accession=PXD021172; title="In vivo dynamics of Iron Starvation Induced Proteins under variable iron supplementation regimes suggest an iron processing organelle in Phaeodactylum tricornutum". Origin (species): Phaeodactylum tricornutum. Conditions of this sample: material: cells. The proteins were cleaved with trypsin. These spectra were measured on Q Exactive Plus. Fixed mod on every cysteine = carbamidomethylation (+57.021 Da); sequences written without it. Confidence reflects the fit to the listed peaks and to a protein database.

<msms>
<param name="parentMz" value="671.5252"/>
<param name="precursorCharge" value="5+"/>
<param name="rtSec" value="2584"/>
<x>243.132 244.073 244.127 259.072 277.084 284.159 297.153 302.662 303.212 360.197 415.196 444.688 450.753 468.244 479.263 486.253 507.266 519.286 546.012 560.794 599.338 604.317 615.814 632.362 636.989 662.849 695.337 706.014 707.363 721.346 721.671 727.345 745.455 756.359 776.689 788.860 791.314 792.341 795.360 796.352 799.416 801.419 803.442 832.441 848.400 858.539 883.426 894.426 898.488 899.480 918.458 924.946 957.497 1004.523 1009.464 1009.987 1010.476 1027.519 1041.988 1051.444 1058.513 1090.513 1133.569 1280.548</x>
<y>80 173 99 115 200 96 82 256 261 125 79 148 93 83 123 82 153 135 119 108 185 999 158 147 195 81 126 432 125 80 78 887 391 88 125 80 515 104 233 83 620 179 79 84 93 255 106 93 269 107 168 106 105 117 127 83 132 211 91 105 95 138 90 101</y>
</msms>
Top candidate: KDIELAEVEM[Oxidation]PGLM[Oxidation]ACREEYGPAKPFGGAR
Certainty: 0.99
Other contenders: nothing close
Elemental formula: C144H229N39O47S3; Mass error: +0.2 ppm; Explained intensity: 48%; Taxon: Phaeodactylum tricornutum
Peak labels: 243.13 -> internal IE; 244.13 -> b2; 259.07 -> internal EM[Oxidation]-H2O; 277.08 -> internal EM[Oxidation]; 302.66 -> y6++; 360.20 -> y4; 415.20 -> internal M[Oxidation]PGL; 450.75 -> y9++; 468.24 -> b4-H2O; 479.26 -> y10++; 486.25 -> b4; 507.27 -> y5; 560.79 -> y11++; 599.34 -> b5; 604.32 -> y6; 727.35 -> y20+++; 799.42 -> b7; 803.44 -> y8; 883.43 -> y16++; 898.49 -> b8; 1009.99 -> y19-CH4SO++; 1027.52 -> b9; 1041.99 -> y19++; 1058.51 -> y20-CH4SO++; 1090.51 -> y20++